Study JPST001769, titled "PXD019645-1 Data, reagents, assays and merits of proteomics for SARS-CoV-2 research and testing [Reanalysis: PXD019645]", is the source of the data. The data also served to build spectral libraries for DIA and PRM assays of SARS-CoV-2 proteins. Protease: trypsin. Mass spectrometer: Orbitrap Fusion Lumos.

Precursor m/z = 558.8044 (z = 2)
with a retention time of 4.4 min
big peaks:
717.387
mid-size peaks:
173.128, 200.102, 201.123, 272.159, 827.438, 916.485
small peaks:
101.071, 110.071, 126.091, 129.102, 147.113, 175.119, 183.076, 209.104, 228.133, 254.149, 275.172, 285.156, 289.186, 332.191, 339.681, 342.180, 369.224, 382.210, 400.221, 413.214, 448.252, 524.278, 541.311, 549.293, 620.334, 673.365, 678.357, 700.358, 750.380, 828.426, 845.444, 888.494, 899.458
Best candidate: SLAQPATTTAR
Confidence: high
Mods: none
Elemental formula: C46H81N15O17
Calculated monoisotopic mass: 1115.5935 Da
Mass error: +0.7 ppm
Bonds covered: 7 of 10
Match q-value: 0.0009
Stretches of unproven order: S1-L2, T8-A10
Identified fragments:
  101.071 imm. Q
  173.128 a2
  175.119 y1
  200.102 internal AQ
  201.123 b2
  254.149 b3-H2O
  272.159 b3
  382.210 b4-H2O
  400.221 b4
  448.252 y4
  549.293 y5
  620.334 y6
  700.358 y7-NH3
  717.387 y7
  827.438 y8-H2O
  828.426 y8-NH3
  845.444 y8
  899.458 y9-NH3
  916.485 y9